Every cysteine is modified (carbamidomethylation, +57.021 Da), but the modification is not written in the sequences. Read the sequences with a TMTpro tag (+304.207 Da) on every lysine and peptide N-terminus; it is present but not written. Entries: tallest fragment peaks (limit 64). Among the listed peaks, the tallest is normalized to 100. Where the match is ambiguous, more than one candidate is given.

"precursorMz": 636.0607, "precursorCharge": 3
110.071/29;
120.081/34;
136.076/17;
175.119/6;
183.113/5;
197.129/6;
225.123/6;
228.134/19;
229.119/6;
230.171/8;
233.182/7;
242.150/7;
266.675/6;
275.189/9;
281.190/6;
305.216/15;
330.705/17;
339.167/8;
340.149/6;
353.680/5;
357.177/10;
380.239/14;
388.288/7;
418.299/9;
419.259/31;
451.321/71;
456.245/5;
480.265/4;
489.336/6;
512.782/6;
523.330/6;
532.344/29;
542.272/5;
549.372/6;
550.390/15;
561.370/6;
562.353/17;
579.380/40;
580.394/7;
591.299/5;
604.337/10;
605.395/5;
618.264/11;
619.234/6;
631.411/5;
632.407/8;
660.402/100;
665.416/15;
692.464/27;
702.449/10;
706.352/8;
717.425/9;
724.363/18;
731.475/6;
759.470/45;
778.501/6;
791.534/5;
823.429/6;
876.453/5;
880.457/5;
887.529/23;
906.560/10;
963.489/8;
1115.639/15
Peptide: NLQVQIDVLQK
Assignment confidence: confident
Modified residues: only the fixed ones | Monoisotopic mass: 1905.1544 Da | Intensity explained: 56% | Bond coverage: 10 of 10 | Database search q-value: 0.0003 | Precursor neutral mass: 1905.160 Da
Peak assignments:
110.071/29 [unassigned];
120.081/34 [unassigned];
136.076/17 [unassigned];
175.119/6 [unassigned];
183.113/5 [unassigned];
197.129/6 [unassigned];
225.123/6 [unassigned];
228.134/19 [internal QV];
229.119/6 [internal ID];
230.171/8 [unassigned];
233.182/7 [unassigned];
242.150/7 [internal LQ];
266.675/6 [unassigned];
275.189/9 [unassigned];
281.190/6 [unassigned];
305.216/15 [intact tag];
330.705/17 [unassigned];
339.167/8 [unassigned];
340.149/6 [unassigned];
353.680/5 [unassigned];
357.177/10 [internal QID];
380.239/14 [unassigned];
388.288/7 [unassigned];
418.299/9 [unassigned];
419.259/31 [b1];
451.321/71 [y1];
456.245/5 [internal VQID];
480.265/4 [unassigned];
489.336/6 [unassigned];
512.782/6 [unassigned];
523.330/6 [unassigned];
532.344/29 [b2];
542.272/5 [unassigned];
549.372/6 [unassigned];
550.390/15 [unassigned];
561.370/6 [y2-H2O];
562.353/17 [y2-NH3];
579.380/40 [y2];
580.394/7 [unassigned];
591.299/5 [unassigned];
604.337/10 [unassigned];
605.395/5 [unassigned];
618.264/11 [unassigned];
619.234/6 [unassigned];
631.411/5 [unassigned];
632.407/8 [a3];
660.402/100 [b3];
665.416/15 [unassigned];
692.464/27 [y3];
702.449/10 [unassigned];
706.352/8 [unassigned];
717.425/9 [unassigned];
724.363/18 [unassigned];
731.475/6 [a4];
759.470/45 [b4];
778.501/6 [unassigned];
791.534/5 [y4];
823.429/6 [unassigned];
876.453/5 [unassigned];
880.457/5 [unassigned];
887.529/23 [b5];
906.560/10 [y5];
963.489/8 [unassigned];
1115.639/15 [b7]

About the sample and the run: This sample is of Homo sapiens origin. Digest: trypsin. How were the ions fragmented? By HCD.